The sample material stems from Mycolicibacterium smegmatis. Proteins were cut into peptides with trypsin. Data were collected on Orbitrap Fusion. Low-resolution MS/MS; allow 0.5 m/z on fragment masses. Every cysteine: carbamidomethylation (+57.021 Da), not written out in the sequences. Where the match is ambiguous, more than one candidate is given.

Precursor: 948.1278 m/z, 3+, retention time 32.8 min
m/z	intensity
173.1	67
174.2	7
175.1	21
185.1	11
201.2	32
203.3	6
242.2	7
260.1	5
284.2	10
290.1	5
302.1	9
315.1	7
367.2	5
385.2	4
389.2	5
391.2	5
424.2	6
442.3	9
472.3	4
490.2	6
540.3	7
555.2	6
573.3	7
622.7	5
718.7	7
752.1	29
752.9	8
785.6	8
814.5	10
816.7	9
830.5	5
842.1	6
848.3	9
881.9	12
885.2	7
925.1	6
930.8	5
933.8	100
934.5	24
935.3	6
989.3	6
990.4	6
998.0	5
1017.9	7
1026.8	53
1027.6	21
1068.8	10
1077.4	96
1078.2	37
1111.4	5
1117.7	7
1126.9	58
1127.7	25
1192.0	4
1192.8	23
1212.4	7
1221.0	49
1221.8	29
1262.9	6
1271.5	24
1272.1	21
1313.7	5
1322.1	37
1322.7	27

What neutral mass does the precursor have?
2841.362 Da. Working: subtract the proton mass 1.00728 from the m/z, then multiply by 3.

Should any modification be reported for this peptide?
No, nothing to report.

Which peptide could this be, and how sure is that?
{"TVTTGMVTGEPHEPVRHTWGEVHER": "near certain"}

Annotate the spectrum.
- a2, 173.1
- y1, 175.1
- b2, 201.2
- b3-H2O, 284.2
- b3, 302.1
- b4-H2O, 385.2
- y3-NH3, 424.2
- b5-H2O, 442.3
- y4, 540.3
- b6-H2O, 573.3
- y12^2, 752.1
- y21^3, 814.5
- y13^2, 816.7
- b9-H2O, 830.5
- b9, 848.3
- y14^2, 885.2
- y15^2, 933.8
- y16^2, 998.0
- y17^2, 1026.8
- y18^2, 1077.4
- y19-H2O^2, 1117.7
- y19^2, 1126.9
- y20^2, 1192.0
- y21^2, 1221.0
- y22^2, 1271.5
- y23^2, 1322.1
- b13-H2O, 1322.7

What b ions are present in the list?
b2, b3 and b9.

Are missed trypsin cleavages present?
Total missed: 1 (after R16).

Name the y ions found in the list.
y1, y4, y12, y13, y14, y15, y16, y17, y18, y19, y20, y21, y22 and y23.